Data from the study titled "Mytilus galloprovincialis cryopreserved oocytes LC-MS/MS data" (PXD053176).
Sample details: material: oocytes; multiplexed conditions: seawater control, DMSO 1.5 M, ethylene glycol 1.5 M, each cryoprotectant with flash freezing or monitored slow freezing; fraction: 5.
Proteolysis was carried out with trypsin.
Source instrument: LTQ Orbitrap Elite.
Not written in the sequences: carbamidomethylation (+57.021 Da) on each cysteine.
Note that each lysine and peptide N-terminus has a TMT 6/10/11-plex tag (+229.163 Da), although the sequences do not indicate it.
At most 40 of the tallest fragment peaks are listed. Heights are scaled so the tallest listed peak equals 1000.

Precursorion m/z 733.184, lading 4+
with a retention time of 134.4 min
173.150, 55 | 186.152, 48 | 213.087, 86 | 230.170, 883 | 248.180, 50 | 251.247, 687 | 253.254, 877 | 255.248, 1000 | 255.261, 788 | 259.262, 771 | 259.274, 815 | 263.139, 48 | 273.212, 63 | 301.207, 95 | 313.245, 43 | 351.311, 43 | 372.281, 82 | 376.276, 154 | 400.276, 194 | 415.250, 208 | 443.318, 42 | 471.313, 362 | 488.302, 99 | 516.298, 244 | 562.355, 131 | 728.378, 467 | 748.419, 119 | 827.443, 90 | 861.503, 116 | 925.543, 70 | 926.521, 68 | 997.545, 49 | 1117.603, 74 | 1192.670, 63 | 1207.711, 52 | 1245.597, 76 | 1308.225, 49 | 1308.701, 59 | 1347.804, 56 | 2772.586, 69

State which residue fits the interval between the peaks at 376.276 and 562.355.
The match is tryptophan (W): gap 186.079, residue mass 186.079.

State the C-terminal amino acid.
K (lysine).

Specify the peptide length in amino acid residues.
18 residues long.

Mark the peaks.
376.276: y1 | 562.355: y2 | 748.419: y4 | 861.503: y5 | 1347.804: y7 | 1207.711: y15^2+ | 301.207: b1 | 415.250: b2 | 516.298: b3 | 728.378: b5 | 827.443: b6 | 926.521: b7 | 997.545: b8 | 273.212: a1 | 488.302: a3 | 230.170: whole tag

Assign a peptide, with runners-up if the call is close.
ANTPDVVALKDKELGEWK - very strong

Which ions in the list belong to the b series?
b1, b2, b3, b5, b6, b7 and b8.

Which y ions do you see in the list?
y1, y2, y4, y5, y7 and y15.

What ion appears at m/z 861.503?
The identity of the m/z 861.503 peak is y5: the last 5 residues (LGEWK), charge 1+.

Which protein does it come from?
Cytochrome c oxidase subunit 4 (G5D8W4), residues 28 to 45.